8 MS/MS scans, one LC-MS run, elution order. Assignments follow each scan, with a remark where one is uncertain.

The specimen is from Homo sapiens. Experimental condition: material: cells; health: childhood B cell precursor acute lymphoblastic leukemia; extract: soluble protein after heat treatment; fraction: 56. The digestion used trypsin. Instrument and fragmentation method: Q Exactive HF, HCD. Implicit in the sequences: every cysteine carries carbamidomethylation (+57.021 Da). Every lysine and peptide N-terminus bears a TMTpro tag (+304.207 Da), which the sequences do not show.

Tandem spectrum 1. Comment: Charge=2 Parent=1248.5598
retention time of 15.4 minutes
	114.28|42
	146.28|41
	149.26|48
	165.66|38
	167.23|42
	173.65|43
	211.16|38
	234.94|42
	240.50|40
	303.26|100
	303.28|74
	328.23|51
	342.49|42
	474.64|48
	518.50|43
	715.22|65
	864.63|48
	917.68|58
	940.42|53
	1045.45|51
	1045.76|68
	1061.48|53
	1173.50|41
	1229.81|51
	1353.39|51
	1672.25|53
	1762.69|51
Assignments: no ion series assigned
Assignment: no confident match

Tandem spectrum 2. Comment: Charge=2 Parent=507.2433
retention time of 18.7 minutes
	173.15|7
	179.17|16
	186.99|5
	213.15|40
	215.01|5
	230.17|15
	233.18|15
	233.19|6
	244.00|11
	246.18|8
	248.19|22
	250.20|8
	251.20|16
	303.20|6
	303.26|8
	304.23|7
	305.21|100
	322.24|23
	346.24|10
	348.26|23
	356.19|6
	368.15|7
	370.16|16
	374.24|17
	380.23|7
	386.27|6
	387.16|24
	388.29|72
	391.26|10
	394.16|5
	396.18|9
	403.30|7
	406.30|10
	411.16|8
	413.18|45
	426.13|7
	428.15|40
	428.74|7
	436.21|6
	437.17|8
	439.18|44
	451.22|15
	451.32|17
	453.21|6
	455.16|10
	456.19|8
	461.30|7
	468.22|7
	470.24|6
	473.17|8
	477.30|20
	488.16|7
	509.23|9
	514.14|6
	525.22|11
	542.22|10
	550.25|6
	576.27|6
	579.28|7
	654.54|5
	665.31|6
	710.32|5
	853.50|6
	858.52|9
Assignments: no ion series assigned
Assignment: none found

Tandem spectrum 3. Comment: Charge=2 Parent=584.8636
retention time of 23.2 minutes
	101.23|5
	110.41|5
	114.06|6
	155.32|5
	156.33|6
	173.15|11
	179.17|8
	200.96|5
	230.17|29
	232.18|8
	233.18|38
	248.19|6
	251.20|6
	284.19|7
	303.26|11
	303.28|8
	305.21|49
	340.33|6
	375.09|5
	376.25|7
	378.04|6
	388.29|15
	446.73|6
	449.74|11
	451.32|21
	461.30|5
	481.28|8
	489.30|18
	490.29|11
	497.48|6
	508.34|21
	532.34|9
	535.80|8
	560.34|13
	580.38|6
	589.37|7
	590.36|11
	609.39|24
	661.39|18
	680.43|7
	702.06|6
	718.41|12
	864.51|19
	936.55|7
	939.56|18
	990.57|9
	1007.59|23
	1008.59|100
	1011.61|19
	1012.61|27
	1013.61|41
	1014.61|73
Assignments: no ion series assigned
Assignment: unidentified

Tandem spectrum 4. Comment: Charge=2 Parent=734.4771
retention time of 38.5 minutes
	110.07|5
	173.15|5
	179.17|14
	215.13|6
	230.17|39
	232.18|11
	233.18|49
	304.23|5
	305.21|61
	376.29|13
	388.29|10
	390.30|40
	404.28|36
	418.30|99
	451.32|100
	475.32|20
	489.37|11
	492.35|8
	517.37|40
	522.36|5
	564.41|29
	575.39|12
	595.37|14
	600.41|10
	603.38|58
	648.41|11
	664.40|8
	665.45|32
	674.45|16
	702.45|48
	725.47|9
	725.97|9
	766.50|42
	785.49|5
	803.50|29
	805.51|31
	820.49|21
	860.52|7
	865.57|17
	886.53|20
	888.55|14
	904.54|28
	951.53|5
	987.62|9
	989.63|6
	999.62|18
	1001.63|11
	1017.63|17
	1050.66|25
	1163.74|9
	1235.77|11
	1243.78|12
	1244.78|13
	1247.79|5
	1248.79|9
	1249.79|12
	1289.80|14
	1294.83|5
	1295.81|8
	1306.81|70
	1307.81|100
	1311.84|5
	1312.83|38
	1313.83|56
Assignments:
y1	451.32
b1	418.30
whole tag	305.21
b3	702.45
y4	766.50
a1	390.30
y3	665.45
b4	803.50
y2	564.41
b5	904.54
y6	1050.66
b5-H2O	886.53
b6-H2O	999.62
b6	1017.63
a3	674.45
prec-H2O(2+)	725.47
prec-NH3(2+)	725.97
b4-H2O	785.49
Assignment: IRQTTIK
Probability: 55%
Next best: -

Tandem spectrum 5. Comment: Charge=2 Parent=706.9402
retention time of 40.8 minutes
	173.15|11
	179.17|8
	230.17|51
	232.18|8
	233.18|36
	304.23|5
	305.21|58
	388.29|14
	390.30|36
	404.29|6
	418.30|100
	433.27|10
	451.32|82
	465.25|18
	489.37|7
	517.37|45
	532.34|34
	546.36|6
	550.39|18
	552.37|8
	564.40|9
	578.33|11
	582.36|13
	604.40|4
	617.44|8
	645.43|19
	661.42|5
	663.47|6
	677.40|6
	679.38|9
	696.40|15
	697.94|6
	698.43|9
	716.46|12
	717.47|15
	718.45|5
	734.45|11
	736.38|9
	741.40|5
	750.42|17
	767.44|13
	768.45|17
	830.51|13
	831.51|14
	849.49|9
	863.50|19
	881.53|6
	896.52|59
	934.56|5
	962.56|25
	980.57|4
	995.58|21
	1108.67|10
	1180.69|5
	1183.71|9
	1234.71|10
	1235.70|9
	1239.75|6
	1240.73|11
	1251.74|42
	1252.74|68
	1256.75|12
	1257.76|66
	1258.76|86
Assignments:
b1	418.30
y1	451.32
whole tag	305.21
a1	390.30
b2	532.34
b3	645.43
y5-NH3	863.50
y4+i	768.45
y4-NH3	750.42
b4+i	717.47
y3	696.40
b5+i	831.51
y4	767.44
y2	582.36
b5	830.51
b4	716.46
y3-NH3	679.38
Assignment: LNIANMK selected as M+1
Probability: 90%
Next best: -

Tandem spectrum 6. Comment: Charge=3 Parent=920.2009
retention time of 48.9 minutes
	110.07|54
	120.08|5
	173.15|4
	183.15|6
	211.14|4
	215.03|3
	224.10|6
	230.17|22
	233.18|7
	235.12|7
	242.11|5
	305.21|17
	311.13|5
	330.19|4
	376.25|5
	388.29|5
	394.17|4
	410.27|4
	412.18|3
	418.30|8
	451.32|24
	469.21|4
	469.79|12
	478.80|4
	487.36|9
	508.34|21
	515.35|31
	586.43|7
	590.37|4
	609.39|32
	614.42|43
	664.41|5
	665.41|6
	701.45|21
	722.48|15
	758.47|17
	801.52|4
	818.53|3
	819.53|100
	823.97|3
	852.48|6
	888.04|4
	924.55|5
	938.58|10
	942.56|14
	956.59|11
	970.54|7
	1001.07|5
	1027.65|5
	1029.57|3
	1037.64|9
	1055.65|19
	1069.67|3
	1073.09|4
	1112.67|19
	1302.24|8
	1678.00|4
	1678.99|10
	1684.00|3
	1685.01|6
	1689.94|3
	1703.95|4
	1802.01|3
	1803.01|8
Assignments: no ion series assigned
Assignment: not identified

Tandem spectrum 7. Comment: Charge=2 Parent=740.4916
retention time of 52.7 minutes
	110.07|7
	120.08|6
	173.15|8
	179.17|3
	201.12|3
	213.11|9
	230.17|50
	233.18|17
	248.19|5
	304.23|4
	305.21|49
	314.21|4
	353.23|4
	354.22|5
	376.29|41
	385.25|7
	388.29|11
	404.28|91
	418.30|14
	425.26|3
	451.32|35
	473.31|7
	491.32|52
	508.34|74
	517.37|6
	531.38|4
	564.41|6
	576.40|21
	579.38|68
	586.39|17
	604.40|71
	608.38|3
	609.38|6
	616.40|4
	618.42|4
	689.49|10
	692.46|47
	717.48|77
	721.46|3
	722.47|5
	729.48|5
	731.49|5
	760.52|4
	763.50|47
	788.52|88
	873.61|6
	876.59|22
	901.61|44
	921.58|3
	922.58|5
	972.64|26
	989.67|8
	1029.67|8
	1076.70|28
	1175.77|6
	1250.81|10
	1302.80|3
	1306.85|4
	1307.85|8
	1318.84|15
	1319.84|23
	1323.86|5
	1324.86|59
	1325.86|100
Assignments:
b1	404.28
b5	788.52
b4	717.48
b3	604.40
y2	579.38
b2	491.32
whole tag	305.21
y4	763.50
y3	692.46
b6	901.61
a1	376.29
y1	451.32
y7	1076.70
y6-NH3	972.64
y5	876.59
a3	576.40
b3-H2O	586.39
a4	689.49
y6	989.67
b7	1029.67
b2-H2O	473.31
internal-SLLA	385.25
a6	873.61
prec-H2O(2+)	731.49
internal-SLL	314.21
a5	760.52
internal-SL	201.12
Assignment: VSLLALQK
Probability: 60%
Next best: VSLALLQK (10%)
These differ by one swap of neighbours.

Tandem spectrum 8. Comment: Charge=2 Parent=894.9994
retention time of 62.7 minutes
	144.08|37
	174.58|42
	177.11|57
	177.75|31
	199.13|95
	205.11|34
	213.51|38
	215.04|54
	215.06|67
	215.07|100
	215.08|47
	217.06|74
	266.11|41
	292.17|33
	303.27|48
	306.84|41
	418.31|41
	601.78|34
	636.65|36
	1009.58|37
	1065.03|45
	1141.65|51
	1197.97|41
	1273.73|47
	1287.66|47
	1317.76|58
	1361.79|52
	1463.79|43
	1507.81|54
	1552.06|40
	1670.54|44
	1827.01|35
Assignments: no ion series assigned
Assignment: no confident match